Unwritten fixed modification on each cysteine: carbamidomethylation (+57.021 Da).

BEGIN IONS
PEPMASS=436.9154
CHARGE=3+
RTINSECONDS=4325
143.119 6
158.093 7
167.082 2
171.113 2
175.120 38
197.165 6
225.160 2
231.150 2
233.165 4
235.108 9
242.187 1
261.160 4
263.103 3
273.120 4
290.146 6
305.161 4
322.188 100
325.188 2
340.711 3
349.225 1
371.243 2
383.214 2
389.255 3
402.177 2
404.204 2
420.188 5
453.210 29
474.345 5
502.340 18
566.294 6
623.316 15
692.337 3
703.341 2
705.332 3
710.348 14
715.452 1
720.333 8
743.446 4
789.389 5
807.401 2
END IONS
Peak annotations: 175.12 = y(1), 290.15 = y(2), 453.21 = y(3), 566.29 = y(4), 623.32 = y(5), 710.35 = y(6), 807.40 = y(7), 404.20 = y(7)++, 242.19 = b(2), 389.26 = b(3), 502.34 = b(4), 743.45 = b(7), 158.09 = y(1)-NH3, 273.12 = y(2)-NH3, 692.34 = y(6)-H2O, 789.39 = y(7)-H2O, 225.16 = b(2)-NH3, 371.24 = b(3)-H2O, 474.35 = a(4), 715.45 = a(7), 143.12 = internal GL-CO, 171.11 = internal GL, 233.17 = internal LF-CO, 261.16 = internal LF
Match: KLFLPSGLYDR
Probability correct: 99%
Next best: none
Modifications: none; Precursor error: +0.5 ppm; Matched intensity: 55%; Bonds covered: 9 of 10; Protein: Chlorophyll a-b binding protein, chloroplastic (lhcb5, Q9FEK6); Residues: 58-68; Neutral mass: 1307.724 Da; Order not fixed by the main ion series: K1-L2

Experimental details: Taxonomy: Chlamydomonas reinhardtii. Proteolytic enzyme: trypsin. MS used: Orbitrap Exploris 480.